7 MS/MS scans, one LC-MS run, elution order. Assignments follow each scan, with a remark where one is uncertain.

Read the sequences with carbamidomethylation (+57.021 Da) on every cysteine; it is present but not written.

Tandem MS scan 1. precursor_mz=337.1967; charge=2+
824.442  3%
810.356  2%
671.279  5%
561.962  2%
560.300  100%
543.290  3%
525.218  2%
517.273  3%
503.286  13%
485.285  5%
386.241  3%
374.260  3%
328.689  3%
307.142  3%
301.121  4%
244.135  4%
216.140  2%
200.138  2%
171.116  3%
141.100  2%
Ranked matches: {"LGLGEGK": "tentative"}
Peak identities: 171.116 (b2) | 328.689 (precursor-17^2) | 503.286 (y5) | 560.300 (y6)

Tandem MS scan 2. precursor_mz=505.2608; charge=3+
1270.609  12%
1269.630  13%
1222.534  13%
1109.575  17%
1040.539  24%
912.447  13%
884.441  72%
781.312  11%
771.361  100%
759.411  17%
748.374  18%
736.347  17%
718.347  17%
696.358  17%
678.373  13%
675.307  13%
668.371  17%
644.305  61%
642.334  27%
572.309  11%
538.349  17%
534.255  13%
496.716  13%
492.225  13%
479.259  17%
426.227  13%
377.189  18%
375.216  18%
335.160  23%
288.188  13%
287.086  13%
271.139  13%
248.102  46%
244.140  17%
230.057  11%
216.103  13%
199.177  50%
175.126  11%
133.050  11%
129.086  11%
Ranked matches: {"LLCSGVIEQHETK": "fairly confident"}
Cleavages seen: 4 of 12
Peak identities: 199.177 (a2) | 644.305 (y11^2) | 771.361 (y6) | 884.441 (y7) | 1040.539 (y9) | 1109.575 (y10-18)

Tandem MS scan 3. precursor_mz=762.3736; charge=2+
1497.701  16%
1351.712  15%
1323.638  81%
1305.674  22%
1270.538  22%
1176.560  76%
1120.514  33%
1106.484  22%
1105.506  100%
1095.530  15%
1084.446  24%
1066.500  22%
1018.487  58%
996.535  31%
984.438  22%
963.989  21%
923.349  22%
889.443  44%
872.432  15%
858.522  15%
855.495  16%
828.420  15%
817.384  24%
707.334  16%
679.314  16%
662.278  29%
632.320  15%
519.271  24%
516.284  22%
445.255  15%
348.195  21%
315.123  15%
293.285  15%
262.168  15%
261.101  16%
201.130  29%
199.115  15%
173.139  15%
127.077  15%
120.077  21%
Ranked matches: {"TVFASEQELDWAK": "confident"}
Cleavages seen: 6 of 12
Peak identities: 348.195 (b3) | 872.432 (y7-17) | 889.443 (y7) | 1018.487 (y8) | 1105.506 (y9) | 1120.514 (b10) | 1176.560 (y10) | 1323.638 (y11)

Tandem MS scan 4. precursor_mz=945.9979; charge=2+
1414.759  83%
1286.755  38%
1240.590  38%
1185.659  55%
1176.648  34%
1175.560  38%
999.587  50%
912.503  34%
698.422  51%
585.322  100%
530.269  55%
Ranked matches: {"AEYLQTWSTLLPNINK": "fairly confident"}
Cleavages seen: 4 of 15
Peak identities: 698.422 (y6) | 999.587 (y9) | 1175.560 (b10-18) | 1185.659 (y10) | 1414.759 (y12)

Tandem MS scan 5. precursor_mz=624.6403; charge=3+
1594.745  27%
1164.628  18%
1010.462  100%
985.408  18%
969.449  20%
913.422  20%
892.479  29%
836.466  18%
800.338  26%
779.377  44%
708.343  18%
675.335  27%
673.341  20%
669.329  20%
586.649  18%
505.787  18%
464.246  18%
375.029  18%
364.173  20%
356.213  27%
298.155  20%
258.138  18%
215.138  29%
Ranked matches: {"ITFSQWVPLMDESYR": "fairly confident"}
Cleavages seen: 4 of 14
Peak identities: 215.138 (b2) | 800.338 (y6) | 913.422 (y7) | 1010.462 (y8)

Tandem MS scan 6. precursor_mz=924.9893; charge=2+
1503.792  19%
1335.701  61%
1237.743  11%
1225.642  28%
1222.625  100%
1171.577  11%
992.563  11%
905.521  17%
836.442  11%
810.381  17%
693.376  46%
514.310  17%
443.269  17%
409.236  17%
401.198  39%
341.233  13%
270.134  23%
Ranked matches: {"ATDLLLDDSLVSLFGNR": "fairly confident"}
Cleavages seen: 7 of 16
Peak identities: 401.198 (b4) | 693.376 (y6) | 905.521 (y8) | 992.563 (y9) | 1222.625 (y11) | 1225.642 (b12-18) | 1335.701 (y12) | 1503.792 (b14)

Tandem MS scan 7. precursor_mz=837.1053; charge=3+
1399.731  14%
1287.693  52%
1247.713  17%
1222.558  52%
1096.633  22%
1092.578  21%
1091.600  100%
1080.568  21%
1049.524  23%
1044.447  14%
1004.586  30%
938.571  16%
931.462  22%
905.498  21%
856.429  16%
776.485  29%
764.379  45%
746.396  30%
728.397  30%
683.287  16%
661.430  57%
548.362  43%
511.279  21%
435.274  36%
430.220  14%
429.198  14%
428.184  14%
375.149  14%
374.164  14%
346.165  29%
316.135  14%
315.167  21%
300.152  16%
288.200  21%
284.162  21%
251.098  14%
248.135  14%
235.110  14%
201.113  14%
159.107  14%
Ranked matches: {"YSLTLWQGASDPVSVEDLLFIR": "fairly confident"}
Cleavages seen: 10 of 21
Peak identities: 251.098 (b2) | 288.200 (y2) | 435.274 (y3) | 548.362 (y4) | 661.430 (y5) | 746.396 (b6-18) | 764.379 (b6) | 905.498 (y7) | 931.462 (b8-18) | 1004.586 (y8) | 1091.600 (y9) | 1222.558 (b11) | 1287.693 (y11)

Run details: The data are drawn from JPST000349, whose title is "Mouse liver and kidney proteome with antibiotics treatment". The specimen is from Mus musculus. The protease here was trypsin. Source instrument: TripleTOF 5600.